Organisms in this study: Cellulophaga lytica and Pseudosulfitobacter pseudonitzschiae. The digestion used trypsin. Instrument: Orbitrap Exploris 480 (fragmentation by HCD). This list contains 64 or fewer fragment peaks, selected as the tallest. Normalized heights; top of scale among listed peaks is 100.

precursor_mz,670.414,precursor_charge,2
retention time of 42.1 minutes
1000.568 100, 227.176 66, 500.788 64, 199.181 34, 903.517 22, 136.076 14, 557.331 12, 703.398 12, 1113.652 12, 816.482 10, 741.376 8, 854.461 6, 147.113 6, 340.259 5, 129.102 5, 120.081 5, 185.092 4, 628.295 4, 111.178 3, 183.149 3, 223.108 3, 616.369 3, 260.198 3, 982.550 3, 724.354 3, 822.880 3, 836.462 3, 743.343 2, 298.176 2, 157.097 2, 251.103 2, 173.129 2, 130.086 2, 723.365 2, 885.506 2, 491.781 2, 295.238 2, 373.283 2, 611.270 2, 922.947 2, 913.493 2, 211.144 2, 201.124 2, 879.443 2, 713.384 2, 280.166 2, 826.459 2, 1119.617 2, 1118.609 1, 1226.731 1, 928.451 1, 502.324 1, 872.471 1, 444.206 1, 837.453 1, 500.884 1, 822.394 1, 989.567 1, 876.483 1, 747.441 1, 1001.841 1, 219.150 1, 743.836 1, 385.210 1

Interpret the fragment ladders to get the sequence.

A neutral mass of 1338.813 Da follows from the precursor at m/z 670.414 with charge 2+.

From a start of water plus a proton (19.018), the y ions read from the C-terminal end:
y1 147.113: +128.095 = K
y2 260.198: +113.085 = L/I
y3 373.283: +113.085 = L/I
y4 502.324: +129.041 = E
y5 616.369: +114.045 = N
y6 703.398: +87.029 = S
y7 816.482: +113.084 = L/I
y8 903.517: +87.035 = S
y9 1000.568: +97.051 = P
y10 1113.652: +113.084 = L/I
y11 1226.731: +113.079 = L/I
Remainder from the last y ion to MH+: 113.09 = L/I

b series (read from the N-terminus; start 1.007, a proton):
b2 227.176: +226.169 = perhaps L/I + L/I
b3 340.259: +113.083 = L/I

LLLPSLSNELLK, calculated mass 1338.812 Da, is the peptide that was matched. The masses do not tell L from I, so that choice is not read from the ladders.

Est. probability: 99%
Peak annotations:
1000.568 → y9
227.176 → b2
500.788 → y9++
199.181 → a2
903.517 → y8
557.331 → y10++
703.398 → y6
1113.652 → y10
816.482 → y7
147.113 → y1
340.259 → b3
129.102 → y1-H2O
185.092 → internal PS
628.295 → internal PSLSNE
183.149 → internal LP-CO
616.369 → y5
260.198 → y2
982.550 → y9-H2O
298.176 → internal LPS
157.097 → internal PS-CO
173.129 → internal SL-CO
130.086 → y1-NH3
885.506 → y8-H2O
491.781 → y9-H2O++
373.283 → y3
211.144 → internal LP
201.124 → internal SL
280.166 → internal LPS-H2O
1226.731 → y11
502.324 → y4
444.206 → internal LSNE
385.210 → internal PSLS